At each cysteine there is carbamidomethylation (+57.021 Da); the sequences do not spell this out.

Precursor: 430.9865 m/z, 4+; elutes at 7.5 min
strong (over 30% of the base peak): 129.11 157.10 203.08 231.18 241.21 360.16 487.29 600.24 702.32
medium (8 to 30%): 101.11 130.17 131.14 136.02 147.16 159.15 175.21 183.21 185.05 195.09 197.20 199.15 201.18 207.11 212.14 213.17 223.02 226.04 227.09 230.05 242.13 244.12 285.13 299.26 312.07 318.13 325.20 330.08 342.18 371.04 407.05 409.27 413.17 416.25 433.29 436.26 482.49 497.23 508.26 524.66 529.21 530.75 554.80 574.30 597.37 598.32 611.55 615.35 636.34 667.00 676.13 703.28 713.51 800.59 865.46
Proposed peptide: LQEELDKYSQALRK, 99%
Modified residues: none | Chemical formula: C75H125N21O25 | Theoretical neutral mass: 1719.9155 Da | Intensity explained: 29% | Neutral mass: 1719.917 Da | Order taken from the database: L1-E3, L12-R13
Peak assignments:
129.11: y1-H2O
136.02: imm(Y)
147.16: y1
285.13: y2-H2O
371.04: b3
416.25: y3
433.29: y7++
487.29: y4
497.23: y8++
554.80: y9++
597.37: y5-H2O
598.32: y5-NH3
611.55: y10++
615.35: y5
676.13: y11++
702.32: y6
703.28: y6 isotope
865.46: y7

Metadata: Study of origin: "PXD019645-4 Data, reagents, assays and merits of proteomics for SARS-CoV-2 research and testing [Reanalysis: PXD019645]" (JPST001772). Proteins were cut into peptides with trypsin. What were the spectra measured on? Orbitrap Fusion Lumos. Fragment masses are of low resolution, good to about 0.5 m/z.